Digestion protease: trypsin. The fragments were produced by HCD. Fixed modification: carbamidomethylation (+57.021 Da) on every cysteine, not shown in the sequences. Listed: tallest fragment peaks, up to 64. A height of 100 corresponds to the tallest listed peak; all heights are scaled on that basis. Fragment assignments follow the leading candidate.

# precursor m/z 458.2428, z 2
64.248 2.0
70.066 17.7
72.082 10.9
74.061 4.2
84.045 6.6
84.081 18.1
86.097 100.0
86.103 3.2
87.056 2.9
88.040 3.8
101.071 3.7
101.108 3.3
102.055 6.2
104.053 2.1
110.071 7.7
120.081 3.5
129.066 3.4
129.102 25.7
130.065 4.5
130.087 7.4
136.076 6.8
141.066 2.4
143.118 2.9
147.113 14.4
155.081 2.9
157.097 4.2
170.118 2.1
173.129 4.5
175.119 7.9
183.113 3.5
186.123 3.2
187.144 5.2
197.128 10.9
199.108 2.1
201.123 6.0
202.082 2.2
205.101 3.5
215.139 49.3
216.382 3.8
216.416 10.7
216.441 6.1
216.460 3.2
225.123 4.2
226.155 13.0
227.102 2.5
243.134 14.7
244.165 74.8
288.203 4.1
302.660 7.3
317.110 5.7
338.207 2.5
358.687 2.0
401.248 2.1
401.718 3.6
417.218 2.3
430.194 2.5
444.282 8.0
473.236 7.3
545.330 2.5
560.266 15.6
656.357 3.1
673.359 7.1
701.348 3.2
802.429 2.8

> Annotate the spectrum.
70.07 -> imm. P, 84.05 -> imm. E-H2O, 84.08 -> imm. K-NH3, 86.10 -> imm. L/I, 88.04 -> imm. D, 101.11 -> imm. K, 102.06 -> a_1, 129.10 -> y_1-H2O, 130.09 -> y_1-NH3, 147.11 -> y_1, 173.13 -> internal-LS-CO, 183.11 -> internal-LS-H2O, 201.12 -> internal-LS, 202.08 -> internal-SGG, 215.14 -> a_2, 225.12 -> b_2-H2O, 226.16 -> y_2-H2O, 243.13 -> b_2, 244.17 -> y_2, 317.11 -> internal-SGGD, 338.21 -> b_3-H2O, 473.24 -> y_5, 560.27 -> y_6

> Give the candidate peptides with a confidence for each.
ELLSGGDPK
Probability correct: 0.99
Alternative assignments: none close

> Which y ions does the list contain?
y1, y2, y5 and y6.

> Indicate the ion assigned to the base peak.
m/z 86.097: imm. L/I, the immonium ion of leucine or isoleucine.

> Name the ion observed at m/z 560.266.
m/z 560.266 = y_6; the last 6 residues (SGGDPK), charge 1+.

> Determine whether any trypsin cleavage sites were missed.
Zero missed sites.